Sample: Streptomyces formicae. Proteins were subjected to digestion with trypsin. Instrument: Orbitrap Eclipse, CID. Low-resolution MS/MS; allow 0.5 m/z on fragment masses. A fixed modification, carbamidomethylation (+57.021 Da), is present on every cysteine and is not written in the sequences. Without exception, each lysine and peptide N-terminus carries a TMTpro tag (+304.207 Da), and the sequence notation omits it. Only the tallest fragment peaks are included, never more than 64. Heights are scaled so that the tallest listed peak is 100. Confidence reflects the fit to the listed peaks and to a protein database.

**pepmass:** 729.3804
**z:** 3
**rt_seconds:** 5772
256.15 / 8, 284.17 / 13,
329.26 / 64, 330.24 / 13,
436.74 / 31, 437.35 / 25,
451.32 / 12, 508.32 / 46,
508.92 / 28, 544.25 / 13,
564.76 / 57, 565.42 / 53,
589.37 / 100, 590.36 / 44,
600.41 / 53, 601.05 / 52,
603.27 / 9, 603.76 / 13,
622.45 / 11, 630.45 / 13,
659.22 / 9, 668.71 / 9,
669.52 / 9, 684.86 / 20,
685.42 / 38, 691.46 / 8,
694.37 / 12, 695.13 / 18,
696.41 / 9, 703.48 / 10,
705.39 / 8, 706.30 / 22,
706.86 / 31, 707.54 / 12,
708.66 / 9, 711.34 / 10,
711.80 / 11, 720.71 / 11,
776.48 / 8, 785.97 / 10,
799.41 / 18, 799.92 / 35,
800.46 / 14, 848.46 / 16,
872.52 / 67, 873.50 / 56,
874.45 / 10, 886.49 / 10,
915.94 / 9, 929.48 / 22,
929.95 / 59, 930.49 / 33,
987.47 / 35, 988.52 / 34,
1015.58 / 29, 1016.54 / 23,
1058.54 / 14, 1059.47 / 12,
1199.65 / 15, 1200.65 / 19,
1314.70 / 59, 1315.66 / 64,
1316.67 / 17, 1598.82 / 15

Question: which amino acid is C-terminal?
R, that is, arginine.

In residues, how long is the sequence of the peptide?
Its length is 16 residues.

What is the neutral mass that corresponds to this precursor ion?
First m/z − 1.00728, then × 3: 2185.119 Da.

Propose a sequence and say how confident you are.
AVFTYELADPWPYPGR
Assignment confidence: 0.99

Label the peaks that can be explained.
y_3 (329.26) | y_7^2 (436.74) | b_6^2 (508.32) | y_5 (589.37) | y_5 M+1 (590.36) | b_8^2 (600.41) | b_3 (622.45) | b_4-H2O (705.39) | b_10^2 (706.86) | b_11^2 (799.41) | y_7 (872.52) | b_5 (886.49) | b_13^2 (929.95) | y_8 (987.47) | b_6 (1015.58) | b_6 M+1 (1016.54) | y_9 (1058.54) | b_8 (1199.65) | b_9 (1314.70)

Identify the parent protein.
Aldose epimerase family protein (KY5_4252, A0A291QBU5), residues 99 to 114.

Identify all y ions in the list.
y3, y5, y7, y8 and y9.

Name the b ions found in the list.
b3, b5, b6, b8, b9, b10, b11 and b13.